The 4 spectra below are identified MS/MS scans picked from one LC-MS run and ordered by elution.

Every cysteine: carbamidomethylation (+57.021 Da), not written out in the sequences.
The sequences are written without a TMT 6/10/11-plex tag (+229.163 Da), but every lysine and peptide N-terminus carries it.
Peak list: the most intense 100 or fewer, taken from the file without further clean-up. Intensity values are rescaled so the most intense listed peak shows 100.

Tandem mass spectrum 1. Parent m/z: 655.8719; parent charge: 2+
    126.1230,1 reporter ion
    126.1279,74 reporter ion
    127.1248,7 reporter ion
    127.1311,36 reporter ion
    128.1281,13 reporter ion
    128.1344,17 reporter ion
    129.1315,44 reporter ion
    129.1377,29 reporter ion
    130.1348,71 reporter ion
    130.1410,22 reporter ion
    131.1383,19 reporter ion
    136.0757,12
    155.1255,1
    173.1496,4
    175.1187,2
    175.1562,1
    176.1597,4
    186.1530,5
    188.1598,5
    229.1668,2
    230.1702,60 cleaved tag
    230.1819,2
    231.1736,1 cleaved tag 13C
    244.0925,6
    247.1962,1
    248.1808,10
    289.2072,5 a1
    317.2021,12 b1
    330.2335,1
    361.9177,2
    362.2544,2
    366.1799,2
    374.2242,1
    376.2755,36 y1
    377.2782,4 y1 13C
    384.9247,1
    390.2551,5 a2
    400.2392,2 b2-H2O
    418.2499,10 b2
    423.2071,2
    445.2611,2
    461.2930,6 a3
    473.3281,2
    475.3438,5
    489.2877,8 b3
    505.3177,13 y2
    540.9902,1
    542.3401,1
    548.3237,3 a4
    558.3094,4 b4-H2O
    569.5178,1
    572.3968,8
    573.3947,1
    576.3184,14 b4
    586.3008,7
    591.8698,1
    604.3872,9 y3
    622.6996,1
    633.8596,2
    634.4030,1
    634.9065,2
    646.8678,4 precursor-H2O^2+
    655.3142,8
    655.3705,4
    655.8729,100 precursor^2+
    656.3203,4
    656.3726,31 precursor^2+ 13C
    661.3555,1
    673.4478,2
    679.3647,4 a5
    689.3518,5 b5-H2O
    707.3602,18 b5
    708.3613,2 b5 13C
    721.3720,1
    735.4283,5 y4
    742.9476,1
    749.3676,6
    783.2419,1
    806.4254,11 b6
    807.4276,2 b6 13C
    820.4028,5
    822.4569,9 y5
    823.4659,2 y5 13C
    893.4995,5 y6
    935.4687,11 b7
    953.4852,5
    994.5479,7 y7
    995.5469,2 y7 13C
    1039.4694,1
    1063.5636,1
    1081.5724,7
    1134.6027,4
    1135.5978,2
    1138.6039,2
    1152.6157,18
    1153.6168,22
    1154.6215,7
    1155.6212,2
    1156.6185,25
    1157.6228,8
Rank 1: STASMVEK, probability 0.99
Modifications: only the fixed ones
Intensity explained: 76%
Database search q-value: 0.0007

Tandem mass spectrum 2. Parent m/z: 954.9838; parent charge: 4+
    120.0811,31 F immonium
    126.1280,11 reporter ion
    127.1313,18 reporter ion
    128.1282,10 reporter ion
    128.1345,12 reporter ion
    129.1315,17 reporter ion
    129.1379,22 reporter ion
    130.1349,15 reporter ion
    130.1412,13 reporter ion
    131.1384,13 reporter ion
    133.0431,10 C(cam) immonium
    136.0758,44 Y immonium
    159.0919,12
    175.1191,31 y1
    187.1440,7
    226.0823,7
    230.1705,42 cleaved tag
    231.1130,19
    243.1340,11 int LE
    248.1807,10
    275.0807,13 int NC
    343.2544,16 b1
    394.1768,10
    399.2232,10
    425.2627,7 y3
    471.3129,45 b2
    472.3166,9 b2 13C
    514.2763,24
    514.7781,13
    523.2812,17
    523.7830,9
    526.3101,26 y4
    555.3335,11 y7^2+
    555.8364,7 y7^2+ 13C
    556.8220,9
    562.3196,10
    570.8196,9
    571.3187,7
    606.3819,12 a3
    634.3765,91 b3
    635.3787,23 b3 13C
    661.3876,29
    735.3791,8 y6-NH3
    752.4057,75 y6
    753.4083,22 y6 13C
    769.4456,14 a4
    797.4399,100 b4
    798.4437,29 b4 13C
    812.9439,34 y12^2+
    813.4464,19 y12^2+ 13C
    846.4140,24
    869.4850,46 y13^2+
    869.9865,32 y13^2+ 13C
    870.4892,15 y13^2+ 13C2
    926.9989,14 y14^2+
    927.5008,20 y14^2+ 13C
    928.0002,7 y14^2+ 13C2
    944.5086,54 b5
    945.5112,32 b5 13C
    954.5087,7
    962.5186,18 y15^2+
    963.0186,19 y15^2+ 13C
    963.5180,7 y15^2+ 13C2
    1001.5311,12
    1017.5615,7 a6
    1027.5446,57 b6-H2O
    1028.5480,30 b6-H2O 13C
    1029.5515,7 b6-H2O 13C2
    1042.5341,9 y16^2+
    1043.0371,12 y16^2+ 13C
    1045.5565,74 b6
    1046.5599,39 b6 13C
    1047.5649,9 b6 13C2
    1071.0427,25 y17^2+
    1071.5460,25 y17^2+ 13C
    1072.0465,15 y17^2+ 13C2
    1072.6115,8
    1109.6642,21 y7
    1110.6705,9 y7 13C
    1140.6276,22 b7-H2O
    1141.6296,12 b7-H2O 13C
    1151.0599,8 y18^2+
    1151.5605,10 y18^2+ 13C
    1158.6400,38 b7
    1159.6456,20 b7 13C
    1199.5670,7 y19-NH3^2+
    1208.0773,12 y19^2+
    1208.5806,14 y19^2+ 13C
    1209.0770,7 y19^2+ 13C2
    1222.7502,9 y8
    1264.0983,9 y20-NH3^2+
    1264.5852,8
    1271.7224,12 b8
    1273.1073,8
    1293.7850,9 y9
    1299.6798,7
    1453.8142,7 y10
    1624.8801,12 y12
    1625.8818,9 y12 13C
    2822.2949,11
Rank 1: LQYYFTLLENCGCADLGNCAIKPETHIR as its M+2 isotope, probability 0.99
Modifications: only the fixed ones
Intensity explained: 85%
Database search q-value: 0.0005

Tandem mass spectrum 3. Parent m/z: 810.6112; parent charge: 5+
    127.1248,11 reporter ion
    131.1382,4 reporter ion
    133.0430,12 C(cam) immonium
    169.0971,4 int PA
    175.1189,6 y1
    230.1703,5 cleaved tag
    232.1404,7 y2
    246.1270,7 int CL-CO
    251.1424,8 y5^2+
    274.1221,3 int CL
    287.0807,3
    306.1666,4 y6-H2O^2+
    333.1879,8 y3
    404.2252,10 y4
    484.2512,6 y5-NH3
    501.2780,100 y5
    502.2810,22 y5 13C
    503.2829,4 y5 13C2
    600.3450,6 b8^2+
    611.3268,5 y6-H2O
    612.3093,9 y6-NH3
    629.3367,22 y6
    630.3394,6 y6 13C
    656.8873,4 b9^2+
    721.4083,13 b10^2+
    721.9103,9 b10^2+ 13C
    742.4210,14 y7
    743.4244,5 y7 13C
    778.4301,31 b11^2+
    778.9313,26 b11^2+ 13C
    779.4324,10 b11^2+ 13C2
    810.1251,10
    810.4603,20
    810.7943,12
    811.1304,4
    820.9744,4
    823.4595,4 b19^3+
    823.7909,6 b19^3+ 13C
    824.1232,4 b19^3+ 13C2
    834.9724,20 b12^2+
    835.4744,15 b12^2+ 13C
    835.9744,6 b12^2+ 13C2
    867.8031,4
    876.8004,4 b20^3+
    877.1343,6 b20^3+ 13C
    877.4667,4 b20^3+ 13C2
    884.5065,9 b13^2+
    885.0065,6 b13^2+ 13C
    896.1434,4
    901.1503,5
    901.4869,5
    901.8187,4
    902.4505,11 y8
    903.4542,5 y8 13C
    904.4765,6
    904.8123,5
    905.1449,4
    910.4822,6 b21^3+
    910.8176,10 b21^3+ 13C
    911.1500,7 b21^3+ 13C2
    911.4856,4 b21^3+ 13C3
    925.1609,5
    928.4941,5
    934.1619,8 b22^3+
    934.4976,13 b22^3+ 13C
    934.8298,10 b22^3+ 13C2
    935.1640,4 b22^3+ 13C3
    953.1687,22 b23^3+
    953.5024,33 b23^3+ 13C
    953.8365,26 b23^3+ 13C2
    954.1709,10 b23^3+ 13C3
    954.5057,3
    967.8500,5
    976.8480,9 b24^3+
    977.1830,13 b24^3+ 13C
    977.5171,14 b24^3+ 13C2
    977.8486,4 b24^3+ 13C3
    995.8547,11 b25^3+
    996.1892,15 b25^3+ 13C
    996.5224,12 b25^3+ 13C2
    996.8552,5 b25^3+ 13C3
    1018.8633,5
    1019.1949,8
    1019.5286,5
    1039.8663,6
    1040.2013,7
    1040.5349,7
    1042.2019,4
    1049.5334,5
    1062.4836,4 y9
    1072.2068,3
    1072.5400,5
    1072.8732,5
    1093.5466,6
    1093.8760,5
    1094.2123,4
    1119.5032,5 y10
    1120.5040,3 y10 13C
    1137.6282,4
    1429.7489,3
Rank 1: ELLSRLEELENLVSSLREQCTAGAGCCLQPATGR as its M+2 isotope, probability 0.99
Modifications: only the fixed ones
Intensity explained: 79%
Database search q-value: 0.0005

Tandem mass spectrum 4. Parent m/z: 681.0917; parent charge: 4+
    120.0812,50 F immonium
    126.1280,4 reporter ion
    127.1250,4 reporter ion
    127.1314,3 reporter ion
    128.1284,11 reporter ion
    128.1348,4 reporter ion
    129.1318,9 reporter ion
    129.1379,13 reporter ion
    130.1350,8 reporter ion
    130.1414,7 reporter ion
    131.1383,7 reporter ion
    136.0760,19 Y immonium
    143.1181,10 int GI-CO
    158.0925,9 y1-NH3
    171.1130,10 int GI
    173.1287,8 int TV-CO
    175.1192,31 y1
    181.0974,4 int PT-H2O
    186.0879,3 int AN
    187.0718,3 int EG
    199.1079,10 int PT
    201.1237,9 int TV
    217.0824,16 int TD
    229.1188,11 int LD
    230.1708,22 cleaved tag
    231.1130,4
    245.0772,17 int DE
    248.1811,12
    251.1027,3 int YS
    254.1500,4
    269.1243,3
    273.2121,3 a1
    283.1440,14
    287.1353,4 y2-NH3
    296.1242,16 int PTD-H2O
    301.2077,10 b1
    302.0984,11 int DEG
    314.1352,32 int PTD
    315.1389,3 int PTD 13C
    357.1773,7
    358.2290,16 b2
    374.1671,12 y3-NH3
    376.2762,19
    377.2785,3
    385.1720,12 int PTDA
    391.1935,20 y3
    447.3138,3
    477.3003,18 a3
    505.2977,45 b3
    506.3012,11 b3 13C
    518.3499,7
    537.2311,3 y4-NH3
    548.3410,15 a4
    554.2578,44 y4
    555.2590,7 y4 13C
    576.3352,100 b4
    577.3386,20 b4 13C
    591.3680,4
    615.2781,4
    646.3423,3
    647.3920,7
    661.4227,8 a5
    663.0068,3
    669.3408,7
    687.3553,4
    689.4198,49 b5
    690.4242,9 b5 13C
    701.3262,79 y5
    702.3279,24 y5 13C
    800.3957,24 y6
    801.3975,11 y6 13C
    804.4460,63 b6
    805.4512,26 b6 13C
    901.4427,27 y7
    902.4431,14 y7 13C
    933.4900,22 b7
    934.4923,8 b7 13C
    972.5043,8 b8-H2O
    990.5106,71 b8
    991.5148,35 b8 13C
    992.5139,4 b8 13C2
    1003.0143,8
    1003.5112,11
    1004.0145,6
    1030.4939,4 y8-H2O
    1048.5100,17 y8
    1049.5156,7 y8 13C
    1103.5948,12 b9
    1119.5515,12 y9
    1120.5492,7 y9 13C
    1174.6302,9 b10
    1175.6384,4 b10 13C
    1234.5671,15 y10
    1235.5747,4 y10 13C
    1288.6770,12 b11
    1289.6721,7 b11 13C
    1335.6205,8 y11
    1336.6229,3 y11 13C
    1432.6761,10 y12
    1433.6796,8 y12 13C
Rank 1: AGFALDEGIANPTDAFTVFYSER as its M+1 isotope, probability 0.99
Modifications: only the fixed ones
Intensity explained: 91%
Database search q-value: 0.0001

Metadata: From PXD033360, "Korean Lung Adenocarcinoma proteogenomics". The sample originates from Homo sapiens. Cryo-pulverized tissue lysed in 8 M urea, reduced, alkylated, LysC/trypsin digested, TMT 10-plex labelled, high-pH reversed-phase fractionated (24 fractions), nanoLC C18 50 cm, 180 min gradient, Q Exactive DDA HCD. Conditions of this sample: material: lung tissue; clinical group: never-smoker lung adenocarcinoma without EGFR or ALK alteration; extract: tryptic peptides, high-pH reversed-phase fraction, global proteome; fraction: 18. Protease used: trypsin. The spectra come from Q Exactive, and fragmentation was by HCD.